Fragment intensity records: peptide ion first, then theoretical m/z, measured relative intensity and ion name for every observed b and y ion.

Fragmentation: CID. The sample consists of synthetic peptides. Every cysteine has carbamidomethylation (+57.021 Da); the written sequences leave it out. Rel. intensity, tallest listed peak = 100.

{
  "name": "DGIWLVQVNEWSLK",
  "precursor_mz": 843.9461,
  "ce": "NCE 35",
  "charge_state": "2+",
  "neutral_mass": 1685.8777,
  "mz": [260.197, 286.140, 347.229, 472.219, 502.264, 533.308, 551.798, 585.303, 608.340, 662.351, 684.372, 701.380, 757.922, 776.394, 786.433, 812.430, 875.462, 911.499, 1003.521, 1025.542, 1102.589, 1154.584, 1215.673, 1340.663, 1401.753, 1427.695, 1514.837, 1540.779],
  "ab": [1, 4, 12, 15, 1, 17, 1, 34, 1, 10, 50, 66, 7, 57, 2, 19, 36, 34, 100, 5, 72, 14, 28, 15, 9, 3, 1, 4],
  "annotation": ["y2", "b3", "y3", "b4", "y8²⁺", "y4", "y9²⁺", "b5", "y10²⁺", "y5", "b6", "y11²⁺", "y12²⁺", "y6", "y13²⁺", "b7", "y7", "b8", "y8", "b9", "y9", "b10", "y10", "b11", "y11", "b12", "y12", "b13"]
}

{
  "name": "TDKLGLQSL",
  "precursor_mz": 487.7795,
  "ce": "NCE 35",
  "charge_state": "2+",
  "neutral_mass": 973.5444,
  "mz": [217.082, 219.134, 258.145, 314.687, 345.177, 347.193, 378.716, 422.232, 437.256, 458.261, 460.277, 515.282, 517.298, 628.366, 630.382, 756.425, 758.477, 843.457, 873.504],
  "ab": [31, 57, 1, 1, 21, 28, 9, 49, 1, 35, 15, 17, 22, 46, 43, 100, 84, 21, 6],
  "annotation": ["b2", "y2", "b5²⁺", "b6²⁺", "b3", "y3", "b7²⁺", "b8²⁺", "y8²⁺", "b4", "y4", "b5", "y5", "b6", "y6", "b7", "y7", "b8", "y8"]
}

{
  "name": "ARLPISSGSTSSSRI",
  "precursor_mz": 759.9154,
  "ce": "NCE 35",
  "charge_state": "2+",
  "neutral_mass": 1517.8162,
  "mz": [228.146, 288.203, 341.230, 363.219, 369.193, 375.235, 435.246, 438.282, 441.220, 462.267, 485.769, 529.285, 541.278, 549.299, 551.366, 589.804, 616.318, 638.398, 646.346, 650.347, 694.368, 724.397, 725.430, 737.379, 782.452, 794.400, 869.484, 881.432, 968.464, 970.532, 1057.564, 1081.548, 1144.596, 1178.601, 1231.628, 1291.685],
  "ab": [12, 2, 14, 1, 1, 3, 1, 2, 3, 5, 2, 3, 8, 7, 26, 22, 2, 11, 31, 7, 78, 18, 11, 36, 7, 18, 10, 22, 60, 19, 18, 8, 12, 100, 10, 50],
  "annotation": ["b2", "y2", "b3", "b7²⁺", "y7²⁺", "y3", "b9²⁺", "b4", "y9²⁺", "y4", "b10²⁺", "b11²⁺", "y11²⁺", "y5", "b5", "y12²⁺", "b13²⁺", "b6", "y13²⁺", "y6", "b14²⁺", "y14²⁺", "b7", "y7", "b8", "y8", "b9", "y9", "y10", "b10", "b11", "y11", "b12", "y12", "b13", "y13"]
}

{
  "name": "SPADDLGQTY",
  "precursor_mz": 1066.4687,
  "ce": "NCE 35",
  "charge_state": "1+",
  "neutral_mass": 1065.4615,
  "mz": [371.156, 411.187, 468.209, 486.183, 581.293, 599.267, 656.289, 696.320, 784.347, 811.347, 882.384, 885.395, 979.437],
  "ab": [6, 1, 20, 18, 41, 49, 18, 5, 100, 6, 7, 67, 5],
  "annotation": ["b4", "y3", "y4", "b5", "y5", "b6", "b7", "y6", "b8", "y7", "y8", "b9", "y9"]
}

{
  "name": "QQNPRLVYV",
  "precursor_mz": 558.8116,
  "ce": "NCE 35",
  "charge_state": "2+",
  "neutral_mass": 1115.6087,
  "mz": [257.124, 281.150, 325.205, 369.206, 371.167, 380.218, 418.741, 430.753, 468.220, 493.302, 494.782, 500.272, 624.321, 649.403, 737.405, 746.456, 836.474, 860.499, 988.557, 999.537],
  "ab": [11, 100, 2, 1, 8, 4, 10, 4, 1, 4, 3, 67, 2, 3, 3, 36, 41, 28, 1, 3],
  "annotation": ["b2", "y2", "y5²⁺", "b6²⁺", "b3", "y3", "b7²⁺", "y7²⁺", "b4", "y4", "y8²⁺", "b8²⁺", "b5", "y5", "b6", "y6", "b7", "y7", "y8", "b8"]
}

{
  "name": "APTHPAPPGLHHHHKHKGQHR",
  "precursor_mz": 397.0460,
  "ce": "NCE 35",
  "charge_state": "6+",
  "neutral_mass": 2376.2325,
  "mz": [169.097, 175.119, 204.106, 209.122, 220.622, 249.133, 252.632, 270.145, 288.150, 297.507, 312.178, 313.180, 343.193, 359.526, 381.710, 385.203, 388.880, 407.204, 434.566, 440.236, 445.757, 450.899, 480.252, 496.585, 497.258, 504.257, 514.286, 536.954, 538.785, 539.283, 575.294, 582.816, 584.970, 607.315, 625.335, 625.353, 627.668, 651.345, 703.372, 735.048, 762.412, 769.399, 769.406, 776.417, 826.421, 853.454, 890.507],
  "ab": [2, 2, 1, 1, 1, 1, 7, 1, 2, 1, 1, 1, 10, 1, 48, 100, 7, 3, 9, 2, 3, 3, 5, 2, 2, 6, 1, 2, 1, 1, 1, 1, 1, 1, 1, 1, 1, 1, 1, 1, 1, 1, 1, 1, 1, 1, 1],
  "annotation": ["b2", "y1", "b4²⁺", "y5³⁺", "y3²⁺", "y4²⁺", "b5²⁺", "b3", "b6²⁺", "y7³⁺", "y2", "y5²⁺", "y8³⁺", "b11³⁺", "y6²⁺", "b8²⁺", "y9³⁺", "b4", "y10³⁺", "y3", "y7²⁺", "b13³⁺", "y11³⁺", "b14³⁺", "y4", "b5", "y8²⁺", "y13³⁺", "b11²⁺", "b15³⁺", "b6", "y9²⁺", "b16³⁺", "b12²⁺", "y16³⁺", "y5", "b17³⁺", "y10²⁺", "y18³⁺", "b20³⁺", "y6", "b8", "y20³⁺", "y12²⁺", "b9", "y14²⁺", "y7"]
}

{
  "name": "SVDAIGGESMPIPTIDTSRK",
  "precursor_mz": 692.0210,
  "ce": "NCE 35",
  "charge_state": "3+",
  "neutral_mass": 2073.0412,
  "mz": [246.150, 302.135, 303.214, 303.664, 360.206, 373.172, 390.246, 459.256, 486.256, 491.294, 543.277, 564.325, 600.299, 606.321, 673.361, 719.405, 729.341, 737.882, 766.393, 794.904, 816.373, 820.452, 851.446, 886.964, 917.505, 944.478, 947.414, 964.475, 994.012, 1030.589, 1127.642, 1157.551, 1345.714, 1468.735, 1583.762],
  "ab": [1, 3, 1, 1, 1, 6, 1, 5, 7, 1, 2, 4, 1, 1, 12, 1, 2, 5, 23, 100, 2, 1, 18, 6, 1, 26, 1, 1, 1, 1, 1, 1, 1, 1, 1],
  "annotation": ["y4²⁺", "b3", "y2", "y5²⁺", "y6²⁺", "b4", "y3", "y8²⁺", "b5", "y4", "b6", "y10²⁺", "b7", "y5", "y12²⁺", "y6", "b8", "y13²⁺", "y14²⁺", "y15²⁺", "b9", "y7", "y16²⁺", "y17²⁺", "y8", "y18²⁺", "b10", "b19²⁺", "y19²⁺", "y9", "y10", "b12", "y12", "b15", "b16"]
}

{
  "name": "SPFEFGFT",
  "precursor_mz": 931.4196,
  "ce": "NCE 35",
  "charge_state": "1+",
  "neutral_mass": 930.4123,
  "mz": [267.134, 324.155, 332.160, 461.203, 471.224, 600.266, 608.271, 665.293, 747.335, 812.361, 844.388],
  "ab": [1, 1, 3, 21, 4, 4, 26, 24, 4, 100, 3],
  "annotation": ["y2", "y3", "b3", "b4", "y4", "y5", "b5", "b6", "y6", "b7", "y7"]
}

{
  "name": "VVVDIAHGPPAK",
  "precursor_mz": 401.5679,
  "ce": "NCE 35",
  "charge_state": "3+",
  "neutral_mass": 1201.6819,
  "mz": [147.113, 158.105, 199.144, 206.631, 218.150, 235.142, 298.213, 315.203, 339.190, 396.224, 412.255, 413.239, 444.751, 493.277, 502.780, 526.324, 528.795, 552.314, 597.361, 606.336, 677.373, 734.420, 790.457, 791.441, 888.494, 905.484, 985.547, 1004.552],
  "ab": [1, 1, 16, 1, 1, 1, 1, 1, 1, 1, 1, 1, 1, 1, 100, 1, 1, 21, 1, 1, 1, 1, 1, 1, 1, 1, 1, 1],
  "annotation": ["y1", "y3²⁺", "b2", "y4²⁺", "y2", "y5²⁺", "b3", "y3", "y7²⁺", "b8²⁺", "y4", "b4", "b9²⁺", "b10²⁺", "y10²⁺", "b5", "b11²⁺", "y11²⁺", "b6", "y6", "y7", "b7", "y8", "b8", "b9", "y9", "b10", "y10"]
}